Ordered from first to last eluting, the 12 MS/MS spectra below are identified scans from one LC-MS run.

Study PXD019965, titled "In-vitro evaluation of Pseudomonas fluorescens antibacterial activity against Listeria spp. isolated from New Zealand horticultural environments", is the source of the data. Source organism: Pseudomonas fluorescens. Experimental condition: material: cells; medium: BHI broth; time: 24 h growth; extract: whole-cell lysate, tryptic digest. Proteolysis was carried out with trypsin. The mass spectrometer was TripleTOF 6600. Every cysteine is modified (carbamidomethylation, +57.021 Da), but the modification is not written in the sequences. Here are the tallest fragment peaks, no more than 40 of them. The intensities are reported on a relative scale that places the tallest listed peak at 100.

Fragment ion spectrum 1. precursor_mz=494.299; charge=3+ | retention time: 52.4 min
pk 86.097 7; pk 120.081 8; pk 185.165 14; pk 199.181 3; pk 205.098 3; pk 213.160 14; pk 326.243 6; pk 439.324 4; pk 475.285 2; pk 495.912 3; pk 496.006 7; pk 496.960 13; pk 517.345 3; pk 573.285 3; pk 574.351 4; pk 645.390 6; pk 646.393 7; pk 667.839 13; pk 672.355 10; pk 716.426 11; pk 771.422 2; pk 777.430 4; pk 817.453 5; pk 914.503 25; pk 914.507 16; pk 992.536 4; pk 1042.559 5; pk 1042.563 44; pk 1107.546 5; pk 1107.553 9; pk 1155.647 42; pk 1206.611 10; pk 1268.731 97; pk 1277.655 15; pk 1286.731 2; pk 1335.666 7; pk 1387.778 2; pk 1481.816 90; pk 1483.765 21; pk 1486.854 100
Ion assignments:
86.097	imm. L/I
185.165	a2
213.160	b2
326.243	b3
439.324	b4
817.453	y9
914.507	y10
1042.563	y12
1155.647	y13
1268.731	y14
Candidate peptides:
1. VILLGAPGAGKGTQAK (probable, 90%)
Chemical formula: C66H117N19O19
Species: Pseudomonas fluorescens
Precursor neutral mass: 1479.875 Da

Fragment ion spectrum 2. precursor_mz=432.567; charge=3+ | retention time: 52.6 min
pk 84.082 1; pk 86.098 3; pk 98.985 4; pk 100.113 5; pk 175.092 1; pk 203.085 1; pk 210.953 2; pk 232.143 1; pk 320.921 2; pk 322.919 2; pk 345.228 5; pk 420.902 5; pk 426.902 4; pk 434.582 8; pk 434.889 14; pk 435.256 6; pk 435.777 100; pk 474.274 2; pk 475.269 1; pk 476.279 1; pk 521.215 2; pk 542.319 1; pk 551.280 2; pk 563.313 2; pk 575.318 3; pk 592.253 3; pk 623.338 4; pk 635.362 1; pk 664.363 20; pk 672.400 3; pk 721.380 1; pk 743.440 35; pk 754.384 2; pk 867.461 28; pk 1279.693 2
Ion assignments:
84.082	imm. K-NH3
86.098	imm. L/I
232.143	y2
345.228	y3
426.902	p-NH3+++
474.274	y4
476.279	b4
575.318	y5
721.380	b7
Candidate peptides:
1. KLSFTGSTEIGR (probable, 85%)
2. KISFTGSTEIGR (unlikely, 5%)
Chemical formula: C56H94N16O19
Precursor neutral mass: 1294.679 Da

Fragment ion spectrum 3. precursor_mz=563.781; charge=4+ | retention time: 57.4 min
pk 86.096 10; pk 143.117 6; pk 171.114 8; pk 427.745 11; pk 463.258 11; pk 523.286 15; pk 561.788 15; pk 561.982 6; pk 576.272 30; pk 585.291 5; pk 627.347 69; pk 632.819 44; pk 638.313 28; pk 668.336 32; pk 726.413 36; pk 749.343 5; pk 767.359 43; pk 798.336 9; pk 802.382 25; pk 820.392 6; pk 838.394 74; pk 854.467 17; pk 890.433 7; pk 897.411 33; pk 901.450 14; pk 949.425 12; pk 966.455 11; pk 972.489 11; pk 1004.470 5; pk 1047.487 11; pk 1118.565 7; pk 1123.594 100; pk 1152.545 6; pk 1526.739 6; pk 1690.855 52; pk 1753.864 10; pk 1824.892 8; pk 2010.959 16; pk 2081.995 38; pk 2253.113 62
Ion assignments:
86.096	imm. L/I
143.117	a2
171.114	b2
585.291	y16+++
1047.487	y9
1526.739	y13
1753.864	y16
1824.892	y17
2010.959	y19
2081.995	y20
Candidate peptides:
1. VAAGEAGGITQHIGAYHVETDR (probable, 90%)
Chemical formula: C96H150N30O33
Species: Pseudomonas fluorescens
Precursor neutral mass: 2251.095 Da
Looks chimeric with: LRDLEVQAEDGTFAK, charge 3, m/z 564.62; its peaks: y5 523.286, b5 627.347, y6 638.313, b6 726.413, y7 767.359, y8 838.394, y9 966.455

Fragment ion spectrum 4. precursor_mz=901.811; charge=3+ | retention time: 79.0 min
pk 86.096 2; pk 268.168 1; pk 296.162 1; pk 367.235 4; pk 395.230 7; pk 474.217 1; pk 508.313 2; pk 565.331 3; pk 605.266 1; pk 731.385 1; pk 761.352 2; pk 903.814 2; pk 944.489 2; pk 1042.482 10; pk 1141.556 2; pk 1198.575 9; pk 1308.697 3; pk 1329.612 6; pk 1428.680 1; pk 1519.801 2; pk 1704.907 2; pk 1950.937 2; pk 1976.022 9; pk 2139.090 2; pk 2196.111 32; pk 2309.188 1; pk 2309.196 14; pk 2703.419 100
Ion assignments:
86.096	imm. L/I
268.168	a3
296.162	b3
367.235	a4
395.230	b4
508.313	b5
565.331	b6
1519.801	y14
1704.907	y16
1976.022	y19
2139.090	y20
2196.111	y21
2309.188	y22
2703.419	p
Candidate peptides:
1. [Gln->pyro-Glu]-QALVIGYGDVGKGSSQSLRQEGMIVK (probable, 90%)
Chemical formula: C117H195N33O38S
Species: Pseudomonas fluorescens
Precursor neutral mass: 2702.411 Da
Looks chimeric with: STGEVMGVGDTFGEAFAK, charge 2, m/z 901.92; its peaks: b5 474.217, b8 761.352, y10 1042.482, y11 1141.556, y12 1198.575, y13 1329.612, y14 1428.680

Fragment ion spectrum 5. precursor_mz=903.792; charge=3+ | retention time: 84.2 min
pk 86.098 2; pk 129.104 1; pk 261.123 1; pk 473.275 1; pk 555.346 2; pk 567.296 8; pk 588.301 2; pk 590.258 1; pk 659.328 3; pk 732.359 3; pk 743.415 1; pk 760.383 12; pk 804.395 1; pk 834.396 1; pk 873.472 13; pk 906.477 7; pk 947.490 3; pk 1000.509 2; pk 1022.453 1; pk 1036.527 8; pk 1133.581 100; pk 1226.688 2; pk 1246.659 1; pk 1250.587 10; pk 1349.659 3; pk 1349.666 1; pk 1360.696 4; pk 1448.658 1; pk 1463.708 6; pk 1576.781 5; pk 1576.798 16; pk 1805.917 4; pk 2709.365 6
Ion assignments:
86.098	imm. L/I
129.104	y1-H2O
261.123	internal-PY
473.275	y5
555.346	b5
567.296	y11++
588.301	y6
659.328	y7
732.359	b14++
760.383	y8
873.472	y9
947.490	b9
1036.527	y10
1133.581	y11
1246.659	y12
1250.587	b12
1349.659	b13
1360.696	y13
1463.708	b14
1576.781	b15
2709.365	p
Candidate peptides:
1. AKIELSSSMSTDVNLPYITADATGPK (probable, 90%)
Chemical formula: C117H193N29O42S
Species: Pseudomonas fluorescens
Precursor neutral mass: 2708.354 Da

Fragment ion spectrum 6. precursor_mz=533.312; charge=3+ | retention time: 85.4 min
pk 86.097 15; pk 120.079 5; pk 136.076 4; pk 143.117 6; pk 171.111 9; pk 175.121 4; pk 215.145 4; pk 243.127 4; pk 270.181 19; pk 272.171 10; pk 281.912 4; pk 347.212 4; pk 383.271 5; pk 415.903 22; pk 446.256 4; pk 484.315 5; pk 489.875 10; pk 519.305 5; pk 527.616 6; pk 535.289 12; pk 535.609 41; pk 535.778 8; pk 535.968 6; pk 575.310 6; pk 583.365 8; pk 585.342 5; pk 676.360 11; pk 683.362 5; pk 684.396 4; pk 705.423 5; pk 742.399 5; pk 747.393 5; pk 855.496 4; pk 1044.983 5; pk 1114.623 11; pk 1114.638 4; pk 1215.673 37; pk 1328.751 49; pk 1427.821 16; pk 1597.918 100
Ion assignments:
86.097	imm. L/I
143.117	a2
171.111	b2
270.181	b3
383.271	b4
484.315	b5
742.399	y6-NH3
855.496	y7-NH3
1114.623	y11
1215.673	y12
1328.751	y13
1427.821	y14
Candidate peptides:
1. GLVLTGGGALLRDLDK (probable, 90%)
Chemical formula: C70H124N20O22
Species: Pseudomonas fluorescens
Precursor neutral mass: 1596.914 Da

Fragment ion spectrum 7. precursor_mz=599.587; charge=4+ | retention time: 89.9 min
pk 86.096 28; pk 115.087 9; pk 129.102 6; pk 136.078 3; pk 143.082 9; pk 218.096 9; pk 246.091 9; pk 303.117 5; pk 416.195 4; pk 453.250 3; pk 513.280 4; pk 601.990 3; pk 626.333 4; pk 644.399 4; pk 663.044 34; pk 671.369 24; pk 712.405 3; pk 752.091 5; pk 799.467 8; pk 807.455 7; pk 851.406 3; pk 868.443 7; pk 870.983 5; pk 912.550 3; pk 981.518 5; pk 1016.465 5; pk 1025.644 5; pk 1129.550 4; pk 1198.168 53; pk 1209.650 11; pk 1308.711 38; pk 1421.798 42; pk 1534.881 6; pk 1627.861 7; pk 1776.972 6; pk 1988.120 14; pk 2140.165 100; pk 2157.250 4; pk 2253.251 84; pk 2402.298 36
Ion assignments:
86.096	imm. L/I
115.087	a2
129.102	y1-H2O
143.082	b2
671.369	y6
799.467	y7
870.983	y15++
912.550	y8
1025.644	y9
1198.168	p++
1627.861	y14
2140.165	y19
2253.251	y20
Candidate peptides:
1. AALGVDKIDSWDVLLKPENIAK (probable, 90%)
Chemical formula: C109H179N27O33
Precursor neutral mass: 2394.319 Da

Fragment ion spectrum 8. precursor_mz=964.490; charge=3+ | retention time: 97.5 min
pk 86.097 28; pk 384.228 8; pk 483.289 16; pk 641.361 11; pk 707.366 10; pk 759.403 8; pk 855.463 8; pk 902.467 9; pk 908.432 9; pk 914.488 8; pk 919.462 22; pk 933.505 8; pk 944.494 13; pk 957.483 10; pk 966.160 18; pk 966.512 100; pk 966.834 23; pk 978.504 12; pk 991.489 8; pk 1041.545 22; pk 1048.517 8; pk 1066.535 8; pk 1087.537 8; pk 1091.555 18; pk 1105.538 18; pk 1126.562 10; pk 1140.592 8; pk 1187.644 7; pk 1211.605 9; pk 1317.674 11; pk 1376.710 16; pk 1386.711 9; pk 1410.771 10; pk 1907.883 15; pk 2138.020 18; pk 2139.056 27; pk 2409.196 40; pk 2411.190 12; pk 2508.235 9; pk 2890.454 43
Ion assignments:
86.097	imm. L/I
384.228	b4
483.289	b5
641.361	b7
707.366	y6
914.488	y9-CH4SO
978.504	y9
1187.644	y11-NH3
1211.605	b13-NH3
1376.710	y13
2138.020	y21
2409.196	y24
2508.235	y25
Candidate peptides:
1. AIAQVGTISANSDSSIGDIIAEAM[Oxidation]EKVGK (probable, 90%)
Chemical formula: C121H207N33O46S
Species: Pseudomonas fluorescens
Precursor neutral mass: 2890.448 Da

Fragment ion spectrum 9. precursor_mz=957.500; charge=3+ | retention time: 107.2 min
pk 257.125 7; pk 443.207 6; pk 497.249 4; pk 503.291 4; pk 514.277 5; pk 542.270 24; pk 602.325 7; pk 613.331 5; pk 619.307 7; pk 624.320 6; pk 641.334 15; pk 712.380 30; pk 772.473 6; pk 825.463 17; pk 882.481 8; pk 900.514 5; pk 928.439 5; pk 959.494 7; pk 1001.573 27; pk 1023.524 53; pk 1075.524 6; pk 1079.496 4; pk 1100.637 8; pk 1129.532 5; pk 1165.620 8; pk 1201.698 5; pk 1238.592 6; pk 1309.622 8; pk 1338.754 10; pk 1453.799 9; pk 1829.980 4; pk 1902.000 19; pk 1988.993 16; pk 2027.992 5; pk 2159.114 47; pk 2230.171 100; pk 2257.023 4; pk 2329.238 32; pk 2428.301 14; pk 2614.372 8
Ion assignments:
257.125	b3
443.207	b4
503.291	y5
514.277	a5
542.270	b5
624.320	b6-NH3
641.334	b6
712.380	b7
772.473	y8
825.463	b8
882.481	b9
900.514	y9
1001.573	y10
1023.524	y20++
1100.637	y11
1201.698	y12
1338.754	y13
1453.799	y14
1902.000	y18
1988.993	y19
2027.992	y20-H2O
2159.114	y21
2230.171	y22
2329.238	y23
2428.301	y24
2614.372	y25
Candidate peptides:
1. AGQWVVAIGSPFGFDHTVTQGIVSAIGR (confident, 99%)
Chemical formula: C131H200N36O37
Precursor neutral mass: 2869.478 Da

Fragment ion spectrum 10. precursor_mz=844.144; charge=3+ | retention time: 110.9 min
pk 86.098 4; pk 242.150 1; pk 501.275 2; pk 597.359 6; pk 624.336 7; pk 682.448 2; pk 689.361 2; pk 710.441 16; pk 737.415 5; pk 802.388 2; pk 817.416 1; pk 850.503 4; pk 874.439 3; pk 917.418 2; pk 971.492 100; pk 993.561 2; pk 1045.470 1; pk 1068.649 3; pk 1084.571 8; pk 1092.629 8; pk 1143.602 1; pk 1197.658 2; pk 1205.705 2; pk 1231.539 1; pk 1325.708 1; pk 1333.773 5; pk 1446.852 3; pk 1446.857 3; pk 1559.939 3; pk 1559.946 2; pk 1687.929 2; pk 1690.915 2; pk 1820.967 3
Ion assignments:
86.098	imm. L/I
242.150	internal-LQ
597.359	b6
624.336	internal-PEGVLQ
682.448	a7
689.361	y7
710.441	b7
817.416	y8
874.439	y9
971.492	y10
993.561	b10
1084.571	y11
1092.629	b11
1197.658	y12
1205.705	b12
1325.708	y13
1333.773	b13
1446.857	b14
1559.939	b15
1820.967	y18
Candidate peptides:
1. ILLEAGIPEGVLQLLPGQGETVGAR (probable, 90%)
Chemical formula: C113H192N30O35
Precursor neutral mass: 2529.410 Da

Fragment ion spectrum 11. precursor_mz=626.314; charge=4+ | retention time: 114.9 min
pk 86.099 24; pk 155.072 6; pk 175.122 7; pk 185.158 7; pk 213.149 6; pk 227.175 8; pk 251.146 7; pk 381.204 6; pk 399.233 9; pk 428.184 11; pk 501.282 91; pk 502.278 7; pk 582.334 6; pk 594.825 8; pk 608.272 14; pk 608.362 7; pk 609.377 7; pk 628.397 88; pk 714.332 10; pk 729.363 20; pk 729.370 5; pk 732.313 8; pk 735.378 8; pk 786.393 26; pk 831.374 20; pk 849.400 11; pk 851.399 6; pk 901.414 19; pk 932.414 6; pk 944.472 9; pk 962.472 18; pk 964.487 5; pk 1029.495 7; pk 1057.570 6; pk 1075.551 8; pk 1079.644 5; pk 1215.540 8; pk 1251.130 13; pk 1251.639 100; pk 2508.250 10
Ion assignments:
86.099	imm. L/I
175.122	y1
227.175	internal-LL
251.146	y4++
501.282	y4
608.272	y11++
729.370	y6
732.313	b7-H2O
786.393	y7
831.374	b8-H2O
849.400	b8
901.414	y8
944.472	b9-H2O
962.472	b9
1029.495	y9
1075.551	b10
1215.540	y11
Candidate peptides:
1. VMSMVDSVLLLVDAQDGPMPQTR (probable, 90%)
Chemical formula: C106H180N28O35S3
Precursor neutral mass: 2501.227 Da

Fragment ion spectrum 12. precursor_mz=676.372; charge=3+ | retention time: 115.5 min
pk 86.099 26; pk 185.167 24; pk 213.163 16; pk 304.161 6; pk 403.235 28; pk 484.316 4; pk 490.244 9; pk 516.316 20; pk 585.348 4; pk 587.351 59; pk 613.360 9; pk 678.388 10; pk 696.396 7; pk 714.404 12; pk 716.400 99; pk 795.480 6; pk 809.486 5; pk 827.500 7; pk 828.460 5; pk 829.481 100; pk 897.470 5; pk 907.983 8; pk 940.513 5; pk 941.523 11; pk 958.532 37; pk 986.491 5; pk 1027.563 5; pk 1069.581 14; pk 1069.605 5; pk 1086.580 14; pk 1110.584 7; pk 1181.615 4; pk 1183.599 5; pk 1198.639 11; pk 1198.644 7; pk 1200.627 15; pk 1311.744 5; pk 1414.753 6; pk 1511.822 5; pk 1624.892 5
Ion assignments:
86.099	imm. L/I
185.167	a2
213.163	b2
304.161	y2
403.235	y3
484.316	b5
516.316	y4
587.351	y5
613.360	b6
696.396	b7-H2O
714.404	b7
716.400	y6
809.486	b8-H2O
827.500	b8
829.481	y7
907.983	y16++
940.513	y8-H2O
941.523	b9
958.532	y8
1069.581	b10
1086.580	y9
1181.615	b11-NH3
1183.599	y10-NH3
1198.639	b11
1200.627	y10
1311.744	b12
1414.753	y12
1511.822	b14
1624.892	b15
Candidate peptides:
1. VIASLETLNQELEALVER (confident, 99%)
Chemical formula: C88H151N23O31
Species: Pseudomonas fluorescens
Precursor neutral mass: 2026.094 Da